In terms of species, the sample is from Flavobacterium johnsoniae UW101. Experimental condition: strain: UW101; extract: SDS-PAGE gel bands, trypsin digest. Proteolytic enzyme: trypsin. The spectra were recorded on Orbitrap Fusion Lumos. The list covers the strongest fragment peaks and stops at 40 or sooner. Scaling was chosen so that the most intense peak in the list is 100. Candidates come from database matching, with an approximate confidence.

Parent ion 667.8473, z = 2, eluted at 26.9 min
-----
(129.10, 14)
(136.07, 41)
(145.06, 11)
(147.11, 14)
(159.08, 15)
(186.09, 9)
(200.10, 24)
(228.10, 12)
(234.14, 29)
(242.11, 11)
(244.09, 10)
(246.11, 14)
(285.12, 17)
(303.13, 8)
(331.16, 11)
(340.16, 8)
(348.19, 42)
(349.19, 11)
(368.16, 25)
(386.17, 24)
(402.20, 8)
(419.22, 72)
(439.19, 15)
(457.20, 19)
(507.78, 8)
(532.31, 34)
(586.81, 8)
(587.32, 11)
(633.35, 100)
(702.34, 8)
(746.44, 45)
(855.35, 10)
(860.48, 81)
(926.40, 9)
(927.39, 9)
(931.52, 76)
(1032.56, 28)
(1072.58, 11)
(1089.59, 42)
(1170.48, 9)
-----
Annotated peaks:
y1 +K: 147.11
y2 +S: 234.14
y3 +N: 348.19
y4 +A: 419.22
y5 +I: 532.31
y6 +T: 633.35
y7 +L: 746.44
y8 +N: 860.48
y9 +A: 931.52
y10 +T: 1032.56
y11 +G: 1089.59
b2 +SG: 145.06
b3 +T: 246.11
b4 +G: 303.13
b8: 702.34
y1-H2O: 129.10
y3-NH3: 331.16
y4-NH3: 402.20
y10-H2O^2: 507.78
y12-H2O^2: 586.81
b3-H2O: 228.10
b4-H2O: 285.12
b5-H2O: 386.17
b6-H2O: 457.20
internal-GT: 159.08
internal-AN: 186.09
y12-H2O^2 isotope: 587.32
Match: SGTGTANLTIANSK - very strong, 99%
Mass error: -2.8 ppm
Protein match: Lipid/polyisoprenoid-binding YceI-like domain-containing protein (Fjoh_1780, A5FJ04)
Measured neutral mass: 1333.680 Da
Cleavage: one end was not made by the enzyme
Residues the ladder does not order: S1-G2